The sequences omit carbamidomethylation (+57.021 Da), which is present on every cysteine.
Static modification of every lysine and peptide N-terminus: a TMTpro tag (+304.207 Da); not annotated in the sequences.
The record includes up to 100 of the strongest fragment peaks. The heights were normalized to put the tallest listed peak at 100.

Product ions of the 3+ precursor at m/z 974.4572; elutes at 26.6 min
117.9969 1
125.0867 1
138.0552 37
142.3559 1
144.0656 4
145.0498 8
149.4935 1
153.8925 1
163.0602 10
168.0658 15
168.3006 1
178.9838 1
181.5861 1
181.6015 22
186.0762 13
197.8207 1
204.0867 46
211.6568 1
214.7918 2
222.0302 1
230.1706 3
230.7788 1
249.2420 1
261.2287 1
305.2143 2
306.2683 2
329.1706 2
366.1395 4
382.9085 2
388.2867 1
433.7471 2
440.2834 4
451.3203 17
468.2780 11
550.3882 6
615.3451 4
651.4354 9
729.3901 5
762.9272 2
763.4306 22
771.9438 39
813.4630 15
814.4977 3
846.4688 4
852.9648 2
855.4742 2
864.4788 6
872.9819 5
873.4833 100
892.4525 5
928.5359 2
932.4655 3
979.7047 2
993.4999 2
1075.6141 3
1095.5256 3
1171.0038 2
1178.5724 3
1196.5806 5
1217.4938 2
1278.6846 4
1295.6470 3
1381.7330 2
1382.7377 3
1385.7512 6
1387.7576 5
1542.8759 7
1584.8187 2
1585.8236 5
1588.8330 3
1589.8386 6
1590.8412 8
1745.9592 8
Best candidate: YFN[+1378.4757]YTVK
Conf.: 90%
Not ruled out: none close
Mods: an N-glycan of composition HexNAc2Hex6 on N3
Monoisotopic mass: 2920.3496 Da
Precursor mass error: +0.1 ppm
Bonds covered: 6 of 6
Source protein: Procollagen-lysine,2-oxoglutarate 5-dioxygenase 2 (Plod2, Q9R0B9)
Location: 61-67
Order not shown by the fragments: none
Fragment matches: y1 at 451.32, y2 at 550.39, y3 at 651.44, y4 at 814.50, y5 at 928.54, y6 at 1075.61, b1 at 468.28, b2 at 615.35, b3 at 729.39, b4 at 892.45, b5 at 993.50, a1 at 440.28, ox HexNAc fragment at 138.06, ox HexNAc fragment at 144.07, ox HexNAc-2H2O at 168.07, ox HexNAc-H2O at 186.08, ox HexNAc at 204.09, ox HexHexNAc at 366.14, Y0²⁺ at 771.94, Y1²⁺ at 873.48, Y0 at 1542.88, Y1 at 1745.96, whole tag at 305.21

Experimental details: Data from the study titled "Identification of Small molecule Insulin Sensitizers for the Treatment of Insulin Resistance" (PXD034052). The sample derives from Mus musculus. Recorded for this sample: multiplex: pooled TMTpro-16plex channels of mixed experimental conditions. Proteins were cut into peptides with trypsin. MS/MS on Orbitrap Eclipse, fragmentation by HCD.